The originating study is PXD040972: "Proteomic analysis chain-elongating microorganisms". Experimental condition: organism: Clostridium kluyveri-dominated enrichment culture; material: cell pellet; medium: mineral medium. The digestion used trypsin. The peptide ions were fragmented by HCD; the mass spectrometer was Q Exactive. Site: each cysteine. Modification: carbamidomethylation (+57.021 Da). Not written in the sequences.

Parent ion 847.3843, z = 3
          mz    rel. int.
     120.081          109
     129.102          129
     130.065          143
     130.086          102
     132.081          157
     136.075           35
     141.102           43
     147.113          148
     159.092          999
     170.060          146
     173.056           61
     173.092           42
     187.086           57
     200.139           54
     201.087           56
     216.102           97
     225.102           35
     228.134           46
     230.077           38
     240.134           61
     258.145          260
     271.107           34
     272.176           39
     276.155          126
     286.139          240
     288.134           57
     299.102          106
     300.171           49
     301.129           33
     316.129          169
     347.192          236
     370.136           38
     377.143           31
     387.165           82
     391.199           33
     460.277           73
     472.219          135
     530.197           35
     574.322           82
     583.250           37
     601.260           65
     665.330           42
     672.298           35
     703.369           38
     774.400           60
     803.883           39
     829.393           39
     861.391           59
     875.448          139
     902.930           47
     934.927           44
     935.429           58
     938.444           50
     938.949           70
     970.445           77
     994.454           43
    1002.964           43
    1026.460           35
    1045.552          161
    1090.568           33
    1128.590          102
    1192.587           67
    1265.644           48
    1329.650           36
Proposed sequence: DGLWEAFN[Deamidated]NYHM[Oxidation]GITAENIAEK
ID confidence: 80%
Alternative assignments: DGLWEAFNN[Deamidated]YHM[Oxidation]GITAENIAEK - 15%
Too few site-determining ions to place the modification firmly.
Measured neutral mass: 2539.131 Da
Marked peaks (top candidate):
159.092: imm W
258.145: a_3
286.139: b_3
347.192: y_3
316.129: internal WE
1045.552: y_10
147.113: y_1
875.448: y_8
472.219: b_4
129.102: y_1-18
276.155: y_2
120.081: imm F
1128.590: y_11-64
130.086: y_1-17
387.165: internal WEA
574.322: y_5
970.445: y_17^2+
460.277: y_4
938.949: y_17-64^2+ M+1
1192.587: y_11
601.260: b_5
173.056: b_2
774.400: y_7
861.391: y_15^2+
935.429: y_16^2+ M+1
288.134: internal WE-28
201.087: internal EA
200.139: internal NI-28
938.444: y_17-64^2+
300.171: internal LW
1265.644: y_12-64
902.930: y_16-64^2+
228.134: internal NI
934.927: y_16^2+
665.330: y_12^2+
173.092: internal TA
829.393: y_15-64^2+
803.883: y_14^2+
272.176: internal LW-28
230.077: internal N[Deamidated]N
703.369: y_6
583.250: b_5-18
1329.650: y_12
136.075: imm Y
530.197: internal N[Deamidated]NYH
672.298: b_6
1026.460: y_18-17^2+
301.129: internal YH
377.143: internal FN[Deamidated]N